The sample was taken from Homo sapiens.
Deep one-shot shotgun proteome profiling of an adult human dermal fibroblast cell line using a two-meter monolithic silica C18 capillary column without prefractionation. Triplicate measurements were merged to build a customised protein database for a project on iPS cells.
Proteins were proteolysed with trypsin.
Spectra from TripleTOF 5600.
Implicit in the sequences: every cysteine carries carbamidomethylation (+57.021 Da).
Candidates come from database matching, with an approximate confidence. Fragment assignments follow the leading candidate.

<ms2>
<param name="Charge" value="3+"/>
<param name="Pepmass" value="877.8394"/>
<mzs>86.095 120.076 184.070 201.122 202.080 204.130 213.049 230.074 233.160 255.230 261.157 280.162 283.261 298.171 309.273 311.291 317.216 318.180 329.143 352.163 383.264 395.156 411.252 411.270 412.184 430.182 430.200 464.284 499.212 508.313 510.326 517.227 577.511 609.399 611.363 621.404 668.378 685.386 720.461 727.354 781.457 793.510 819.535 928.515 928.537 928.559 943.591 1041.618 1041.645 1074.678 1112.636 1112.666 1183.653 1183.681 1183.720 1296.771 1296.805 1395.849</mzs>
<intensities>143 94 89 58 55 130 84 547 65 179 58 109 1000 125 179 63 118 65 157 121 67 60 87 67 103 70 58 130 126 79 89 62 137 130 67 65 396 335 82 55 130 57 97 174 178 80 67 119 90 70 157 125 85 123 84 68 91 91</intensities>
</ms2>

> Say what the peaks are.
317.216 -> y3 +LGK | 464.284 -> y4 +F | 611.363 -> y5 +F | 668.378 -> y6 +G | 781.457 -> y7 +I | 928.537 -> y8 +F | 1041.618 -> y9 +I | 1112.636 -> y10 +A | 1183.681 -> y11 +A | 1296.771 -> y12 +I | 1395.849 -> y13 +V | 230.074 -> b2 +DN | 329.143 -> b3 +V | 430.200 -> b4 +T | 517.227 -> b5 +S | 727.354 -> b7 +PL | 213.049 -> b2-NH3 | 412.184 -> b4-H2O | 499.212 -> b5-H2O | 202.080 -> a2 | 318.180 -> internal FIG | 352.163 -> internal GFF | 383.264 -> internal VVIA | 508.313 -> internal PLPSL | 510.326 -> internal PSLLV | 609.399 -> internal PSLLVV | 86.095 -> imm(L/I)

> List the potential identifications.
DNVTSPLPSLLVVIAAIFIGFFLGK
Match probability: 0.99